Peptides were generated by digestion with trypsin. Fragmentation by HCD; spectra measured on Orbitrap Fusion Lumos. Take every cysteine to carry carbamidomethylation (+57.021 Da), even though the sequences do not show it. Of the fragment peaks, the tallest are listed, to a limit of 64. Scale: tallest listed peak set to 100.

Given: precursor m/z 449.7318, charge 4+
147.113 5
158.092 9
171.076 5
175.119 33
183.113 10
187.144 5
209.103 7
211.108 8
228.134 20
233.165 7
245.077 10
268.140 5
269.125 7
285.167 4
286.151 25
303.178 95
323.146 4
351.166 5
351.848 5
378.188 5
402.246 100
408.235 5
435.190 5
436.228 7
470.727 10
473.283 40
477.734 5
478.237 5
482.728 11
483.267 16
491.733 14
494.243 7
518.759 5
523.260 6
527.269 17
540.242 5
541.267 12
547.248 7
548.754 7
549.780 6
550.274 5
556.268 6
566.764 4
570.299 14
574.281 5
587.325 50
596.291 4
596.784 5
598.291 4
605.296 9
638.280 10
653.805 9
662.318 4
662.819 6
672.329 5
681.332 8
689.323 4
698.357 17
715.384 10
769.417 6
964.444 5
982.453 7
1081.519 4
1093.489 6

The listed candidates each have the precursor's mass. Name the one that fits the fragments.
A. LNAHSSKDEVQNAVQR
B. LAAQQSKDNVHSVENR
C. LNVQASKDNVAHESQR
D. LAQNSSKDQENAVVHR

Choice A, LNAHSSKDEVQNAVQR. Matched ions (b and y): 15 for A, 3 for B, 5 for C and 2 for D.

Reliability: 0.99
Fragment assignments: 158.092 (y1-NH3); 175.119 (y1); 209.103 (internal AH); 211.108 (b2-NH3); 228.134 (b2); 245.077 (internal DE); 285.167 (y2-H2O); 286.151 (y2-NH3); 303.178 (y2); 323.146 (internal NAH); 402.246 (y3); 408.235 (a4); 436.228 (b4); 473.283 (y4); 482.728 (b9-H2O(2+)); 491.733 (b9(2+)); 523.260 (b5); 541.267 (b10(2+)); 570.299 (y5-NH3); 587.325 (y5); 596.291 (b11-H2O(2+)); 596.784 (b11-NH3(2+)); 605.296 (b11(2+)); 653.805 (b12-NH3(2+)); 662.318 (b12(2+)); 662.819 (b12(2+)+i); 672.329 (y12-NH3(2+)); 689.323 (b13-NH3(2+)); 698.357 (y6-NH3); 715.384 (y6); 964.444 (b9-H2O); 982.453 (b9); 1081.519 (b10)